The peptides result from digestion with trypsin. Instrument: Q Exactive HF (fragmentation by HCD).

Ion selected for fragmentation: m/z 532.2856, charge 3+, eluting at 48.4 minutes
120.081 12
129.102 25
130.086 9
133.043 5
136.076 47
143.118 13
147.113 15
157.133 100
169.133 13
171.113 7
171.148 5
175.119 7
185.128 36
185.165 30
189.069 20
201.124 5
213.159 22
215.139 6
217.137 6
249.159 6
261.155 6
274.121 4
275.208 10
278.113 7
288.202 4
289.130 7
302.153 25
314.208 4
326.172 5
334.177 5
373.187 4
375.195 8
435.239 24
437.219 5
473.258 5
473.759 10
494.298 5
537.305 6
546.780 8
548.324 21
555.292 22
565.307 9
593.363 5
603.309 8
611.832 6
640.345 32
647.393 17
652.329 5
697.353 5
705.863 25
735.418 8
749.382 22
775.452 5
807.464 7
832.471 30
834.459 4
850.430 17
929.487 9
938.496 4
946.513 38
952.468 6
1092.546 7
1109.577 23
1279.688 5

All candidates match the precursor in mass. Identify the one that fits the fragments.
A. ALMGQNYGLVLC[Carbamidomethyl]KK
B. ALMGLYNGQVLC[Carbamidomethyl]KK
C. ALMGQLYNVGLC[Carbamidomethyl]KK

B, ALMGLYNGQVLC[Carbamidomethyl]KK. b and y ions matched to peaks: 11 for A, 17 for B and 10 for C.

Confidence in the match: 0.99
Assignments: 157.133 is a2 | 136.076 is imm. Y | 946.513 is y8 | 185.128 is b2 | 640.345 is y11^2+ | 832.471 is y7 | 302.153 is int. LMG | 129.102 is y1-18 | 705.863 is y12^2+ | 435.239 is y3 | 1109.577 is y9 | 555.292 is y9^2+ | 548.324 is y4 | 189.069 is int. MG | 647.393 is y5 | 147.113 is y1 | 143.118 is int. GL-28 | 473.759 is y8^2+ | 275.208 is y2 | 130.086 is y1-17 | 929.487 is y8-17 | 546.780 is y9-17^2+ | 171.113 is int. GL | 278.113 is int. YN | 1092.546 is y9-17 | 611.832 is y10^2+ | 133.043 is imm. C(cam) | 697.353 is y12-17^2+ | 775.452 is y6 | 334.177 is int. GLY | 1279.688 is y11 | 274.121 is int. LC[Carbamidomethyl] | 373.187 is b4
Probable second peptide in the scan: VLTPDLYNK, 2+, precursor 531.80. Ions: 213.159 is b2 | 261.155 is y2 | 314.208 is b3 | 537.305 is y4 | 652.329 is y5 | 749.382 is y6 | 850.430 is y7